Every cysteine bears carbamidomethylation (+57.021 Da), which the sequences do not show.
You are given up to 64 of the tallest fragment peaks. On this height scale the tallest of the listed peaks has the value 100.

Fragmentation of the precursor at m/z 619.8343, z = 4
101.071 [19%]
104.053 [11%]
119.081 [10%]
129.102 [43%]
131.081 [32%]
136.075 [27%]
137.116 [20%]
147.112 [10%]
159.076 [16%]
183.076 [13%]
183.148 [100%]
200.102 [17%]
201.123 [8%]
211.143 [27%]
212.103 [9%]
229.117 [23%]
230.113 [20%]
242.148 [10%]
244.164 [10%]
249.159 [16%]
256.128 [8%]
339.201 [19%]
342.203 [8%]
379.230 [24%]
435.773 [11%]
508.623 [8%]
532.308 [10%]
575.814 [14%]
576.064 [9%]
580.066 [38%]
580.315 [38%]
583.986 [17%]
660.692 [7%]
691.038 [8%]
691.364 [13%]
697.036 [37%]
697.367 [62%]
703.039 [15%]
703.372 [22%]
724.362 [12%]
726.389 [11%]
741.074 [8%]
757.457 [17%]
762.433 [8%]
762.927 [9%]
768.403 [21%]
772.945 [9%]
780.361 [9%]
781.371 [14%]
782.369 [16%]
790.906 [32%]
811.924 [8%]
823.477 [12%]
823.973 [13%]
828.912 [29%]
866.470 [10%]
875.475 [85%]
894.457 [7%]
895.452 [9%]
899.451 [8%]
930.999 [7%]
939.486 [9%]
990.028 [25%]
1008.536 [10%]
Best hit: SAPIQTQPEARPEAELPKKQEK as its M+1 isotope (90%)
Molecular formula: C107H179N31O36 | Monoisotopic mass: 2474.3129 Da | Share of listed intensity explained: 41% | Bond coverage: 10 of 21 | Protein: Protein AHNAK2 (AHNAK2, Q8IVF2) | Protein's organism: Homo sapiens | Observed mass: 2475.308 Da (M+1 peak)
Peak assignments:
875.475,y15²⁺
129.102,y1-H2O
580.315,y20⁴⁺ 13C
580.066,y20⁴⁺
131.081,a2
990.028,y17²⁺
379.230,y6²⁺
703.372,y18³⁺ 13C
101.071,imm. Q
339.201,PIQ internal
757.457,y6
583.986,y15³⁺
159.076,b2
703.039,y18³⁺
435.773,y7²⁺
866.470,y15-H2O²⁺
147.112,y1
532.308,y4
762.927,y13²⁺ 13C
256.128,b3
508.623,y13³⁺
762.433,y13²⁺
899.451,b17-H2O²⁺
930.999,y16-NH3²⁺

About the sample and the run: Derived from Homo sapiens. Sample conditions: material: cell lysate; method: SILAC, Q Exactive; silac pair: MCF-10A vs MCF-7. Proteolysis was carried out with trypsin. Peptides were fragmented with HCD.